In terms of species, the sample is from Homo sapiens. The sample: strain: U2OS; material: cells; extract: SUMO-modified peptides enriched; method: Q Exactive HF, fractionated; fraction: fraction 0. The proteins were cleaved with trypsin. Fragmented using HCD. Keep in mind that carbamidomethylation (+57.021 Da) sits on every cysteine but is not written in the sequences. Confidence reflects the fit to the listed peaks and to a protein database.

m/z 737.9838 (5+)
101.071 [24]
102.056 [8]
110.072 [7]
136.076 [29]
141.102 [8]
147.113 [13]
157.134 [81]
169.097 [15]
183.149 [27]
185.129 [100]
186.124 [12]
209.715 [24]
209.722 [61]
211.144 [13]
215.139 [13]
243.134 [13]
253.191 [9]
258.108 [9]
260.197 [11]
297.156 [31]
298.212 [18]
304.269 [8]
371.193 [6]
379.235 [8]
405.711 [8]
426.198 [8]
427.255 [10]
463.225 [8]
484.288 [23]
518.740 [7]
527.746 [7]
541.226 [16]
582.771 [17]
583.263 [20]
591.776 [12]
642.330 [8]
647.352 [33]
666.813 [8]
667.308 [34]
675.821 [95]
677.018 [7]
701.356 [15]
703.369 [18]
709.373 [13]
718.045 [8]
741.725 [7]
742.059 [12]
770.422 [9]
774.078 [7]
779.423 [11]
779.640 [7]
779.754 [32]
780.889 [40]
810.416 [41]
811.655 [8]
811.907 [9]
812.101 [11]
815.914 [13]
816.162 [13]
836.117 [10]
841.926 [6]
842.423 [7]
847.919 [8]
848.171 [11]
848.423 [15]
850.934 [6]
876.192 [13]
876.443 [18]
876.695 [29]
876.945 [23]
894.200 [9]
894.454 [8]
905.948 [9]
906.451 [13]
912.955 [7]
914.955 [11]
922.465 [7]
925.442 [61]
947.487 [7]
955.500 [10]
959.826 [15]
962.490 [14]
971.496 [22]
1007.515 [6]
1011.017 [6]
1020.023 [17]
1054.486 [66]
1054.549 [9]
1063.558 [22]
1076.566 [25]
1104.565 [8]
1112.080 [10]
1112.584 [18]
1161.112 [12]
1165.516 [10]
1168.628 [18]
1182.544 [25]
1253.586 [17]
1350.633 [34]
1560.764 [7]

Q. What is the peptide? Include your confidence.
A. LALEQQQWLHAHHPLHSVPLPAQEDYYSHLK (prob. 99%)

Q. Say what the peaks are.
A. imm(Q) at 101.071, imm(E) at 102.056, imm(H) at 110.072, imm(Y) at 136.076, internal PA-CO at 141.102, y1 at 147.113, a2 at 157.134, internal PA at 169.097, internal PL-CO at 183.149, b2 at 185.129, internal PL at 211.144, internal LE-CO at 215.139, internal LE at 243.134, internal EQ at 258.108, y2 at 260.197, internal PAQ at 297.156, b3 at 298.212, internal LEQ at 371.193, internal PLPA at 379.235, y6(2+) at 405.711, internal PAQE at 426.198, b4 at 427.255, y7(2+) at 463.225, y4 at 484.288, y8-H2O(2+) at 518.740, y8(2+) at 527.746, internal PAQED at 541.226, y9-H2O(2+) at 582.771, y9-NH3(2+) at 583.263, y9(2+) at 591.776, y5 at 647.352, y11-H2O(2+) at 666.813, y11-NH3(2+) at 667.308, y11(2+) at 675.821, b18(3+) at 709.373, b19(3+) at 741.725, b19(3+) iso1 at 742.059, b20(3+) at 779.423, y13(2+) at 780.889, y6 at 810.416, y7 at 925.442, y8 at 1054.486, b18-H2O(2+) at 1054.549, b18(2+) at 1063.558, b19(2+) at 1112.080, b19(2+) iso1 at 1112.584, y9-NH3 at 1165.516, b20(2+) at 1168.628, y9 at 1182.544, y10 at 1253.586, y11 at 1350.633, y13 at 1560.764

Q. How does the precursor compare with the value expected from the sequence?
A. The calculated m/z equals 737.9791; accordingly, the error equals +6.4 ppm.

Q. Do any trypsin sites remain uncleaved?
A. It has none.